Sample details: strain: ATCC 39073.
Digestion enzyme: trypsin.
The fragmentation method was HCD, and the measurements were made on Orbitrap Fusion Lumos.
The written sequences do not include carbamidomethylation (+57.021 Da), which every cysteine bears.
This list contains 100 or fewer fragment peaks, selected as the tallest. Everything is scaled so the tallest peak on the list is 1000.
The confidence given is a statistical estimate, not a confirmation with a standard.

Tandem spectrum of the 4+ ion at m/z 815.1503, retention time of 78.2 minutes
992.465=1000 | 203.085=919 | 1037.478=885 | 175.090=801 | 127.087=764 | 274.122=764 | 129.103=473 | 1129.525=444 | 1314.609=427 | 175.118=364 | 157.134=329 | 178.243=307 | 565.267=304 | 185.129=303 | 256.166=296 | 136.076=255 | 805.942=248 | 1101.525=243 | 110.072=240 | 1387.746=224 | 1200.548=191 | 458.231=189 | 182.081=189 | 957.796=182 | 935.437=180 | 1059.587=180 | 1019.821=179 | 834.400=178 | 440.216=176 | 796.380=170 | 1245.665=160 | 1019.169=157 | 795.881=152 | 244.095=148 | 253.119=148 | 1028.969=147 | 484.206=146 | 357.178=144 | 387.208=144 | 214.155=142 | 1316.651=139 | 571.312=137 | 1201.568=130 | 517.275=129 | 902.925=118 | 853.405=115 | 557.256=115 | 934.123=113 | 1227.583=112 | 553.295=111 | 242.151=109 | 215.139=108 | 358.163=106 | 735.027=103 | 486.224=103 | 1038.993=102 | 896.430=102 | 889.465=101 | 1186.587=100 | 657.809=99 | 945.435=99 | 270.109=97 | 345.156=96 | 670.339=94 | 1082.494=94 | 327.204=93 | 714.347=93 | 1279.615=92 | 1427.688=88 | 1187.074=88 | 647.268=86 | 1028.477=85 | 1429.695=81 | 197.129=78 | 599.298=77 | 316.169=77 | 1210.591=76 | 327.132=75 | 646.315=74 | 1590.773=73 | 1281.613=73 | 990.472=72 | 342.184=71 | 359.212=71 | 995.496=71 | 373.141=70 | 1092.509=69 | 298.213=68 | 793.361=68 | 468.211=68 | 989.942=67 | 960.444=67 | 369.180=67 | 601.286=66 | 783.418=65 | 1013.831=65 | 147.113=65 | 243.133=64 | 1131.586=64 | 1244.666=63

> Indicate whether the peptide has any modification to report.
No, there is none to report.

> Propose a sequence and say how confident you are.
AMALALEDAGLKPGDVDYINAHGTSTELNDR
Conf.: 99%
Alternatives: none found

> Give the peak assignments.
110.072	imm H
136.076	imm Y
157.134	internal-AL-CO
175.090	a(2)
175.118	y(1)
185.129	internal-AL
203.085	b(2)
215.139	internal-LE-CO
242.151	internal-AGL
243.133	internal-LE
244.095	internal-DAG
256.166	internal-ALA
270.109	internal-PGD
274.122	b(3)
298.213	internal-LAL
316.169	internal-MAL
357.178	internal-ELN
358.163	internal-LED
359.212	a(4)
369.180	internal-PGDV
387.208	b(4)
484.206	internal-PGDVD
517.275	y(4)
565.267	y(10)++
646.315	y(5)
647.268	internal-PGDVDY
657.809	y(12)++
714.347	y(13)++
795.881	y(14)++
796.380	y(14)++ isotope
834.400	y(7)
853.405	y(15)++
896.430	y(25)+++
902.925	y(16)++
934.123	y(26)+++
935.437	y(8)
957.796	y(27)+++
960.444	y(17)++
992.465	y(9)
995.496	y(28)+++
1019.169	y(29)+++
1028.477	b(30)+++
1028.969	y(19)-NH3++
1037.478	y(19)++
1092.509	y(20)-H2O++
1101.525	y(20)++
1129.525	y(10)
1186.587	y(22)++
1200.548	y(11)
1279.615	y(24)++
1314.609	y(12)
1427.688	y(13)
1590.773	y(14)

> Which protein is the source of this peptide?
3-oxoacyl-[acyl-carrier-protein] synthase 2 (Moth_0950, Q2RJX3), residues 282 to 312.

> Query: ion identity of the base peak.
Assignment for m/z 992.465: y(9), i.e. the last 9 residues (GTSTELNDR), charge 1+.